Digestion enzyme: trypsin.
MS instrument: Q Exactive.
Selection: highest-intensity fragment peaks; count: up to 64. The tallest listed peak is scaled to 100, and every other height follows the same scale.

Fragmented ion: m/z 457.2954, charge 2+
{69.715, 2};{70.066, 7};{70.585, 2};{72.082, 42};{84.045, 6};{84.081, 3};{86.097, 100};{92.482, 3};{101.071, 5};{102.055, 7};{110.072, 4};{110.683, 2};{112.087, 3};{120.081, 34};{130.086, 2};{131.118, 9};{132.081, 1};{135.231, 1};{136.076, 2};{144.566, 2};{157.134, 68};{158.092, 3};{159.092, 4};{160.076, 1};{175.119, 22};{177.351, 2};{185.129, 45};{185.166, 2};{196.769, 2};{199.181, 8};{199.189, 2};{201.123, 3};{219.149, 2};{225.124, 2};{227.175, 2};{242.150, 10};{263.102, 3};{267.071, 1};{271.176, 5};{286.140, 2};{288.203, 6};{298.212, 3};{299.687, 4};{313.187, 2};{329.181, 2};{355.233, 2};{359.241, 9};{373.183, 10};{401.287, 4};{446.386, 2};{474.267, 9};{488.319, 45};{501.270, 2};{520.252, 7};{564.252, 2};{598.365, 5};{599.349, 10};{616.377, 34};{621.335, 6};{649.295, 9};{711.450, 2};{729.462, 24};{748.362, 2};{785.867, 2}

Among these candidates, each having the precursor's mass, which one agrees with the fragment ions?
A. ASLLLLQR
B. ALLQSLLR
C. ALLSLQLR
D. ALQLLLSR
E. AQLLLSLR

B. A count of matched b and y ions gives 1 for A, 8 for B, 6 for C, 5 for D and 4 for E.

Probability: 0.99
Matched peaks: 175.119 is y_1; 288.203 is y_2; 401.287 is y_3; 488.319 is y_4; 616.377 is y_5; 729.462 is y_6; 185.129 is b_2; 298.212 is b_3; 158.092 is y_1-17; 271.176 is y_2-17; 598.365 is y_5-18; 599.349 is y_5-17; 299.687 is y_5-18^2; 711.450 is y_6-18; 157.134 is a_2; 199.181 is internal LL-28; 201.123 is internal SL; 227.175 is internal LL; 242.150 is internal LQ; 329.181 is internal LQS; 355.233 is internal LLQ; 84.045 is Imm-Q-17; 86.097 is Imm-L/I; 101.071 is Imm-Q; 112.087 is Imm-R-17